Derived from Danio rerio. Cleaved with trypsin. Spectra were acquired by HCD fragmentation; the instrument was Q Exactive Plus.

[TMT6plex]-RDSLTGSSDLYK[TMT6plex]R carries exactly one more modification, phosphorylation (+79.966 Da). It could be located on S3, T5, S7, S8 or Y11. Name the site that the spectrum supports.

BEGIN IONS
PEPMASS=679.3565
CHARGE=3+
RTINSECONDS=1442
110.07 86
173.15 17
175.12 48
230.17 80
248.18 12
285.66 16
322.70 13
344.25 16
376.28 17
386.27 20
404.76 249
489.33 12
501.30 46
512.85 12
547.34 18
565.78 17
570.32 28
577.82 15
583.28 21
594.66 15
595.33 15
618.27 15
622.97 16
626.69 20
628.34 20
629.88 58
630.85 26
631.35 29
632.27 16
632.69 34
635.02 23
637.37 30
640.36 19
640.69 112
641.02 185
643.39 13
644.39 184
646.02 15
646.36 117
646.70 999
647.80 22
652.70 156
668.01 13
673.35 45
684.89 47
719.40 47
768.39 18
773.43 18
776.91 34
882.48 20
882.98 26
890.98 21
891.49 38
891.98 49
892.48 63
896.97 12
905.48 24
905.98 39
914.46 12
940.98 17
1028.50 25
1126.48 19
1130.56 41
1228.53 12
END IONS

Position of the modification: S3. Written out: [TMT6plex]-RDS[Phospho]LTGSSDLYK[TMT6plex]R. On the basis of y9 2+ at 628.34 and y10 2+ at 684.89, the site that fits is S3, not T5. What is seen for y8 2+ at 577.82, y9 2+ at 628.34 and y10 2+ at 684.89 fits S3 and does not fit S7. The observation of y8 2+ at 577.82, y9 2+ at 628.34 and y10 2+ at 684.89 is consistent with S3 and inconsistent with S8.

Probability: 0.99
Peak identities:
ion	m/z
y1	175.12
intact tag	230.17
b3-H3PO4 2+	285.66
b1	386.27
y4 2+	404.76
b2	501.30
b9-H3PO4 2+	565.78
b3-H3PO4	570.32
y8 2+	577.82
y9 2+	628.34
parent-H3PO4 3+	646.70
parent-H2O 3+	673.35
y10 2+	684.89
y11-H3PO4 2+	719.40
y11 2+	768.39
y12-H3PO4 2+	776.91
b12-H3PO4 2+	882.48
b12-H3PO4 2+ M+1	882.98
b9-H3PO4	1130.56
b9	1228.53